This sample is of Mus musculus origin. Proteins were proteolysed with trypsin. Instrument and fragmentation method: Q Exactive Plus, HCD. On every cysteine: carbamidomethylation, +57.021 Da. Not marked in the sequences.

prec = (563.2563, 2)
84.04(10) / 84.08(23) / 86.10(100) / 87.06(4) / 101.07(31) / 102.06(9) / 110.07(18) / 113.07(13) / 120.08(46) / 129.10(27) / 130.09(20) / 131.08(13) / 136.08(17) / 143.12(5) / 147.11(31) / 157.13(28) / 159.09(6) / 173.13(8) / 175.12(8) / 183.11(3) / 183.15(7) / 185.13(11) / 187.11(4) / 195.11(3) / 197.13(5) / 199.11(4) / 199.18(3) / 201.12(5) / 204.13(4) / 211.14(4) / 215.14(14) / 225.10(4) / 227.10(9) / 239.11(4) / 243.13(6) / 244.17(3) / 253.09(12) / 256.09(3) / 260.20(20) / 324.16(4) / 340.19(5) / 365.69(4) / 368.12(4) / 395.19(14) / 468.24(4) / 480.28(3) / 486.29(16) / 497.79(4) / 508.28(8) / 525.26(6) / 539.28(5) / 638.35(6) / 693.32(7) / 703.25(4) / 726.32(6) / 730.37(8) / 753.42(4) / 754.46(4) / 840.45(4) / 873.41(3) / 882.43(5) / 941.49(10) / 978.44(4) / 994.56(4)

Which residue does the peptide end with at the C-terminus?
The residue is lysine (K).

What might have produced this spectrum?
  DHDMFGYIK (near certain)

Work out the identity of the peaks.
147.11 y1+
260.20 y2+
480.28 y4+
873.41 y7+
253.09 b2+
368.12 b3+
703.25 b6+
129.10 y1-H2O+
130.09 y1-NH3+
225.10 a2+
84.08 imm(K-NH3)
86.10 imm(L/I)
110.07 imm(H)
120.08 imm(F)
136.08 imm(Y)
Likely interfering peptide: AITSTLASSFK [z=2] - b2+ 185.13, y5+ 539.28, y7+ 753.42, y8+ 840.45, y9+ 941.49